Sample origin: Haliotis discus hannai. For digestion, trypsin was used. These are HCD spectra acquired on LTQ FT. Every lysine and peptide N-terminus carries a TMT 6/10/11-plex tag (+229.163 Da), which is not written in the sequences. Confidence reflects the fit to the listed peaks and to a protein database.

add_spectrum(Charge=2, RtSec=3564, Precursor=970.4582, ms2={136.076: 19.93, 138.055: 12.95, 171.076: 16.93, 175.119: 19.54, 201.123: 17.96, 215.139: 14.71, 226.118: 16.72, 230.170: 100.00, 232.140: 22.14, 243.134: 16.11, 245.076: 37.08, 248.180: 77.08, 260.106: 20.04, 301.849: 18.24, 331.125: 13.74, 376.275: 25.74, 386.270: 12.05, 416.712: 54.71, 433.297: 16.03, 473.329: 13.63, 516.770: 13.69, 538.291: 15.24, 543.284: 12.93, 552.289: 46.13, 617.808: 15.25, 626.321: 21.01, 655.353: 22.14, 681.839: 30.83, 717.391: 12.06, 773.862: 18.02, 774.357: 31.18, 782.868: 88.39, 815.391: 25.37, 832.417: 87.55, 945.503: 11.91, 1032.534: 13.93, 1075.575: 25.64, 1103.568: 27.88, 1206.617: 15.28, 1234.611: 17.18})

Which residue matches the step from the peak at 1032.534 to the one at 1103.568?
A difference of 71.034 is observed; it matches alanine (A), residue mass 71.037.

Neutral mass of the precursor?
That works out to 1938.902 Da: (m/z − 1.00728) × 2.

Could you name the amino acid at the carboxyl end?
Aspartate, D.

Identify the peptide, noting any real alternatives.
1) RMEADISAMQSDLED (probable, 90%)

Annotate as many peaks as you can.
[(386.27, "b1"), (717.39, "b4"), (832.42, "b5"), (945.50, "b6"), (1032.53, "b7"), (516.77, "b7++"), (1103.57, "b8"), (552.29, "b8++"), (1234.61, "b9"), (617.81, "b9++"), (681.84, "b10++"), (782.87, "b12++"), (245.08, "y2-H2O"), (815.39, "b5-NH3"), (543.28, "b8-H2O++"), (773.86, "b12-H2O++"), (774.36, "b12-NH3++"), (1075.58, "a8"), (1206.62, "a9"), (201.12, "int(IS)"), (215.14, "int(LE-CO)"), (243.13, "int(LE)"), (260.11, "int(MQ)"), (331.13, "int(QSD)"), (230.17, "tag ion")]

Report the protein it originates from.
Paramyosin (A0A286QYA2), residues 652 to 666.

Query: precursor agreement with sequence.
The calculated m/z equals 970.4506; accordingly, the error equals +7.9 ppm.

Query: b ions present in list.
b1, b4, b5, b6, b7, b8, b9, b10 and b12.

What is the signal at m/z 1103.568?
The peak at m/z 1103.568 is b8: the first 8 residues (RMEADISA), charge 1+.